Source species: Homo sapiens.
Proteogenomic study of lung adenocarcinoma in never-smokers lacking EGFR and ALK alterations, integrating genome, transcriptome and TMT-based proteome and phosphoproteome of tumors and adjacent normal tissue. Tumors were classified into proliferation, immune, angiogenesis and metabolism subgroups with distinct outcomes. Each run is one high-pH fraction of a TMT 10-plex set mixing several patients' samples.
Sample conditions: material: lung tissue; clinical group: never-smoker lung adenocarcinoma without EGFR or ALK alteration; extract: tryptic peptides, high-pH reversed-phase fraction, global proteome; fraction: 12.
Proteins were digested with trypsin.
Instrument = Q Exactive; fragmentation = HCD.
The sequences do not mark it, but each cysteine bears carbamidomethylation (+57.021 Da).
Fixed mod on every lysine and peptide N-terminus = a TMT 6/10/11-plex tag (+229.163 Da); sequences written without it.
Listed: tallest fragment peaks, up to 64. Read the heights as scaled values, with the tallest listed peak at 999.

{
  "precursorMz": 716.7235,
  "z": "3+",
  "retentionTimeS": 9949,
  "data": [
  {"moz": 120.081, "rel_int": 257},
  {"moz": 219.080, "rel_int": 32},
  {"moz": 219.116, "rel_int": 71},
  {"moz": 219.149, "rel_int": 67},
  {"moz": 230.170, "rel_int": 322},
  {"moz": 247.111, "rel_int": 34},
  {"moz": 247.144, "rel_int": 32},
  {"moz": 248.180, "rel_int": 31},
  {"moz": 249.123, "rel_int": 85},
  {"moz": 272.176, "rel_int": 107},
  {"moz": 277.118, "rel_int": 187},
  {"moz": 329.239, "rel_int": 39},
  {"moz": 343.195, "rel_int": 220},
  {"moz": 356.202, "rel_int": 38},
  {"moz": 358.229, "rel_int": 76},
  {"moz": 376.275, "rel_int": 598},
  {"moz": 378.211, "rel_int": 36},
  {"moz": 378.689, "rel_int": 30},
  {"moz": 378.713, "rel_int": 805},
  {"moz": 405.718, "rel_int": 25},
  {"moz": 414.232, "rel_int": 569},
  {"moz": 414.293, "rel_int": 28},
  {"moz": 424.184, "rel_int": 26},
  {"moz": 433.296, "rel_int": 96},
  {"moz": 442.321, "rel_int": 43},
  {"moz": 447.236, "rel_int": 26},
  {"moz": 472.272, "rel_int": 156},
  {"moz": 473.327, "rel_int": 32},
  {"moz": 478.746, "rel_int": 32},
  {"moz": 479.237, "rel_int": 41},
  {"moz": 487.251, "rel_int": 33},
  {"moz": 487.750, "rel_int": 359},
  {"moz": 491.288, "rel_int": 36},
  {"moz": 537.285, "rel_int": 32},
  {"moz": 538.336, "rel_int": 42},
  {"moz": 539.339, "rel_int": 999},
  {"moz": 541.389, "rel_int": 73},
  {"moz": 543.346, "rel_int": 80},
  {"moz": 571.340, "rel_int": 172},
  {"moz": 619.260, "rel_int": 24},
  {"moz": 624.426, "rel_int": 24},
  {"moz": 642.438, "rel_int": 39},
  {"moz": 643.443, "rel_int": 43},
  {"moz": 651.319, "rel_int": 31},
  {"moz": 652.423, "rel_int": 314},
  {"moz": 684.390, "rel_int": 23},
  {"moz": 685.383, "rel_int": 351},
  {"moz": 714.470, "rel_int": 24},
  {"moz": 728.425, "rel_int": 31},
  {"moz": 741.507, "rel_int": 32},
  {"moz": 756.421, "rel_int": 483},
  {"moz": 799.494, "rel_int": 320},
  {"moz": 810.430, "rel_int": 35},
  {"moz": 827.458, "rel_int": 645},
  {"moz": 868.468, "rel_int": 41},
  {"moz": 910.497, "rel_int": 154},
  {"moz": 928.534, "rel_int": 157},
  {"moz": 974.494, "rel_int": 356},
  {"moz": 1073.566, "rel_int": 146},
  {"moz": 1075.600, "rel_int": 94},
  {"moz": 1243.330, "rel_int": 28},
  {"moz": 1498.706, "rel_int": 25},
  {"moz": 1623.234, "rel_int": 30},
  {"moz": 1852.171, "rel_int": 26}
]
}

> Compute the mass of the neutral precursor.
The m/z less the proton mass (1.00728), all multiplied by 3, is 2147.149 Da.

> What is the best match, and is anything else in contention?
  QNVNAAM(+15.99)VFEFLYK, probability 0.99

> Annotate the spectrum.
539.339 y_2, 827.458 b_6, 376.275 y_1, 756.421 b_5, 974.494 b_7, 685.383 b_4, 230.170 whole tag, 799.494 y_4, 652.423 y_3, 120.081 immonium F, 277.118 int. FE, 571.340 b_3, 928.534 y_5, 472.272 b_2, 910.497 b_7-CH4SO, 1073.566 b_8, 1075.600 y_6, 249.123 int. FE-CO, 543.346 a_3, 358.229 b_1, 219.116 int. M(+15.99)V-CO, 219.149 int. VF-CO, 810.430 b_6-NH3, 247.111 int. M(+15.99)V, 247.144 int. VF, 219.080 int. AM(+15.99), 728.425 a_5, 424.184 int. FEF

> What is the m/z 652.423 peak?
m/z 652.423 corresponds to y_3, i.e. the last 3 residues (LYK), charge 1+.

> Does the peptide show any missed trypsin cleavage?
Missed cleavages: none.

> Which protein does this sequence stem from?
AP-2 complex subunit mu (AP2M1, Q96CW1), residues 71 to 84.